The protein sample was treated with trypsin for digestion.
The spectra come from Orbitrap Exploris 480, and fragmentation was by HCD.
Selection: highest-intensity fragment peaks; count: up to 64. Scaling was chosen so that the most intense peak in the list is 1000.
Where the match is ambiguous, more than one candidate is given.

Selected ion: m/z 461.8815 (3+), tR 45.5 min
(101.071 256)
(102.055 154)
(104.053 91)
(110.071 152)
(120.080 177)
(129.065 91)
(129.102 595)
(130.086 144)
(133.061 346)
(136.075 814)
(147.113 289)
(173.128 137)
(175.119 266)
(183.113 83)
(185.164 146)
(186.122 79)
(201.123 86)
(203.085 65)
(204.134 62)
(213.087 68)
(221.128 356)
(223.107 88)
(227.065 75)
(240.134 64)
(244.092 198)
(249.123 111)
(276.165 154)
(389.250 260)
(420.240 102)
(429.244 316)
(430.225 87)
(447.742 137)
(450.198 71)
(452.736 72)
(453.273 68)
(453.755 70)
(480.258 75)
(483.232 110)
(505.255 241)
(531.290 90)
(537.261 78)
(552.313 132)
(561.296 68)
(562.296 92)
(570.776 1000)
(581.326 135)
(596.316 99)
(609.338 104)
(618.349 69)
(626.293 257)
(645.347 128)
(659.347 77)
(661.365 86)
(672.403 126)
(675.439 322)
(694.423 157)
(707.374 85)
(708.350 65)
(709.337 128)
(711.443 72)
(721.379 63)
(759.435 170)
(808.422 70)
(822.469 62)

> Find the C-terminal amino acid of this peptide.
Arginine [R].

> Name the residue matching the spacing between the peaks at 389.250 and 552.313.
The residue mass of tyrosine (Y) is 163.063, which matches the gap of 163.063.

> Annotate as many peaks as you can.
y1 +R 175.119 | y2 +T 276.165 | y3 +L 389.250 | y4 +Y 552.313 | y7(2+) +RDA 447.742 | y8(2+) +D 505.255 | y9(2+) +M 570.776 | b2 +DQ 244.092 | y3-18(2+) 186.122 | y10-17(2+) 626.293 | b2-17 227.065 | Q immonium 101.071 | M immonium 104.053 | Y immonium 136.075

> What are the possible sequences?
1. DQMDRDAYLTR (0.99)